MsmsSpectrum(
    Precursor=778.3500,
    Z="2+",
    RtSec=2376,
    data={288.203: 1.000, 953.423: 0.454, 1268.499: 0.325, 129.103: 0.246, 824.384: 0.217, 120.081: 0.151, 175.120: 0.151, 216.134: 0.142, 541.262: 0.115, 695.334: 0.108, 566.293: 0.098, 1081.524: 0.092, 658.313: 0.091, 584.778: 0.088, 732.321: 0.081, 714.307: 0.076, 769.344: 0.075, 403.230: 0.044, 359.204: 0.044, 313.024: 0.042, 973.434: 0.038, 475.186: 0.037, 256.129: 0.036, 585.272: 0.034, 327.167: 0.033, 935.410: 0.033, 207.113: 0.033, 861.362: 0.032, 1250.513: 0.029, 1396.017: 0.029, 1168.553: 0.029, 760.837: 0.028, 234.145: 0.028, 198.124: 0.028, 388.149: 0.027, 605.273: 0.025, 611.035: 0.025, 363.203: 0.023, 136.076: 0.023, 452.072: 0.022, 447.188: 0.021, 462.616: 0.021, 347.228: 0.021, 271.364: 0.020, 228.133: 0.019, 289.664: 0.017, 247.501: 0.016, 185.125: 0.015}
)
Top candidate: [Gln->pyro-Glu]-QEFSKEEEYDIR (secure)
PTMs: cyclisation to pyroglutamate on the N-terminus
Calculated monoisotopic mass: 1554.6838 Da
Precursor error: +1.0 ppm
Cleavages seen: 10 of 11
Measured neutral mass: 1554.685 Da
Annotated peaks: 120.081: F immonium, 136.076: Y immonium, 175.120: y1, 198.124: int. SK-H2O, 216.134: int. SK, 288.203: y2, 363.203: int. FSK, 388.149: b3, 403.230: y3, 447.188: a4, 475.186: b4, 541.262: y8²⁺, 566.293: y4, 584.778: y9²⁺, 585.272: b5-H2O, 658.313: y10²⁺, 695.334: y5, 714.307: b6-H2O, 732.321: b6, 769.344: prec-H2O²⁺, 824.384: y6, 861.362: b7, 935.410: y7-H2O, 953.423: y7, 1081.524: y8, 1168.553: y9, 1268.499: b10

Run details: Species of origin: Homo sapiens. Fragmentation by HCD.